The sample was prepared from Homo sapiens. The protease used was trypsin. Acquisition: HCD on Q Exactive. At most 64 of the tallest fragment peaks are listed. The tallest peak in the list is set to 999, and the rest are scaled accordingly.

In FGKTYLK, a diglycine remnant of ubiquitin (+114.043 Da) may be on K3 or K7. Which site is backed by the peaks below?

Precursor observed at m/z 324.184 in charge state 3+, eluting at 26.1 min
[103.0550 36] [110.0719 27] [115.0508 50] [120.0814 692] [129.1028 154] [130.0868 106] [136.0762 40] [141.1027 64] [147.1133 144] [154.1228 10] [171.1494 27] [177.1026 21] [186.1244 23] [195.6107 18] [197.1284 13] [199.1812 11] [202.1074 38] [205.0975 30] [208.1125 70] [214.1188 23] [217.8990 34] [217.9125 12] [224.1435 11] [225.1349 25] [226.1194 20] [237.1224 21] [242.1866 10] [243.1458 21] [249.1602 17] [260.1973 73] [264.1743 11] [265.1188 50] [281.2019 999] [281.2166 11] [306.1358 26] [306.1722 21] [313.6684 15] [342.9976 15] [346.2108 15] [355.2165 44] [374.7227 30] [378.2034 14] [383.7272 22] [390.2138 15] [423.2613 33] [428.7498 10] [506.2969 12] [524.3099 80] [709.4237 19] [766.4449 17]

The site is K3, that is, FGK[GG]TYLK. The fragment evidence, y1 at 147.1133, y2 at 260.1973 and y4 at 524.3099, agrees with K3 but not with K7.

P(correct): 99%
Identified fragments: 120.08 Imm-F; 129.10 y1-H2O; 130.09 y1-NH3; 136.08 Imm-Y; 147.11 y1; 177.10 a2; 205.10 b2; 242.19 y2-H2O; 260.20 y2; 374.72 y5-H2O^2+; 378.20 internal-TYL; 383.73 y5^2+; 423.26 y3; 506.30 y4-H2O; 524.31 y4; 766.44 y5